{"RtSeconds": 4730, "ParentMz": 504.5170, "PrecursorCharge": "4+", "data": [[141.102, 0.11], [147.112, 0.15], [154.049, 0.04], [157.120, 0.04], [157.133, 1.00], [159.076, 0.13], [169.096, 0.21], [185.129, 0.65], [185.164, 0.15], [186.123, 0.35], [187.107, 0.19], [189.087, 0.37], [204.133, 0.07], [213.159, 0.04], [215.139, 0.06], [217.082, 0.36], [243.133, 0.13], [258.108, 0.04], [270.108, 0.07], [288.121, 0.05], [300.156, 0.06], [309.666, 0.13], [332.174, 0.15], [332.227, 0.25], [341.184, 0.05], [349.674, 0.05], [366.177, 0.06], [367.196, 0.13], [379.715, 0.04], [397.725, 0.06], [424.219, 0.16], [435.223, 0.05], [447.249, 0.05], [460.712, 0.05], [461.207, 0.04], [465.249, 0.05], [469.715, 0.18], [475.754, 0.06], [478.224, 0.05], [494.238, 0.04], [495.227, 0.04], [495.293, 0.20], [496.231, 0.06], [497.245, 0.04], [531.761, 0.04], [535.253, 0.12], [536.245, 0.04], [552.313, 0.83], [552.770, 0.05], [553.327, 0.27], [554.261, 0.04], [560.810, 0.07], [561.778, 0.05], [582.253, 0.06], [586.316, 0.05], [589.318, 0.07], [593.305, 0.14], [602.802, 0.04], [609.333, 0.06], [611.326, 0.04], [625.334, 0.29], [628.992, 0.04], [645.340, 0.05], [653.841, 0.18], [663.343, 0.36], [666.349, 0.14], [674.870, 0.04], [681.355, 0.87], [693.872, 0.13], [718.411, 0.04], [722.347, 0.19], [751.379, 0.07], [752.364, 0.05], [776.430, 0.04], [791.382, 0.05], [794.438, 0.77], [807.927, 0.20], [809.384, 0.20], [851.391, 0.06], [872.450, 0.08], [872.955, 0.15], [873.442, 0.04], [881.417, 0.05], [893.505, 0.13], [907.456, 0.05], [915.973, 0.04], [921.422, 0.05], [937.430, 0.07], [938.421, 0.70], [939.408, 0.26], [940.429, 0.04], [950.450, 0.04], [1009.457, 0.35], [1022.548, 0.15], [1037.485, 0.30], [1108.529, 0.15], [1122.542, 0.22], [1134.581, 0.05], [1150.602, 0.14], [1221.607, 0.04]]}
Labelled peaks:
m/z 204.133: y1
m/z 332.227: y2
m/z 495.293: y3
m/z 552.313: y4
m/z 681.355: y5
m/z 341.184: y5++
m/z 794.438: y6
m/z 397.725: y6++
m/z 893.505: y7
m/z 1022.548: y8
m/z 1150.602: y9
m/z 625.334: y10++
m/z 693.872: y11++
m/z 751.379: y12++
m/z 807.927: y13++
m/z 872.450: y14++
m/z 915.973: y15++
m/z 185.129: b2
m/z 497.245: b9++
m/z 1122.542: b10
m/z 561.778: b10++
m/z 1221.607: b11
m/z 186.123: y1-H2O
m/z 187.107: y1-NH3
m/z 663.343: y5-H2O
m/z 332.174: y5-H2O++
m/z 776.430: y6-H2O
m/z 907.456: y15-NH3++
m/z 424.219: b8-H2O++
m/z 552.770: b10-H2O++
m/z 602.802: b11-NH3++
m/z 752.364: b14-NH3++
m/z 157.133: a2
m/z 159.076: int AS
m/z 185.164: int VL-CO
m/z 189.087: int SE-CO
m/z 213.159: int VL
m/z 215.139: int EL-CO
m/z 217.082: int SE
m/z 243.133: int EL
m/z 258.108: int QE
m/z 300.156: int LEG
m/z 366.177: int LDH
m/z 494.238: int HVQE
m/z 872.955: y14++ isotope
Possible identities: {"LASELDHVQEVLEGYKK(+57.02)": "tentative, 45%", "LASELDHVQEVLEGYK(+57.02)K": "doubtful, 25%", "another sequence or form": "doubtful, 30%"}

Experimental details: Sample origin: Homo sapiens. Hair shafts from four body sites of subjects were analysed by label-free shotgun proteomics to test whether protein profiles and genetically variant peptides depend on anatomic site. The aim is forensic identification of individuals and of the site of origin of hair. Hair shafts were rinsed and heated overnight in sodium dodecanoate buffer with dithioerythritol, alkylated with iodoacetamide, and detergent was removed by ethyl acetate extraction; trypsin digestion; nanoLC-MS/MS on a Q Exactive Orbitrap. The peptides result from digestion with trypsin. The spectra come from Q Exactive, and fragmentation was by HCD.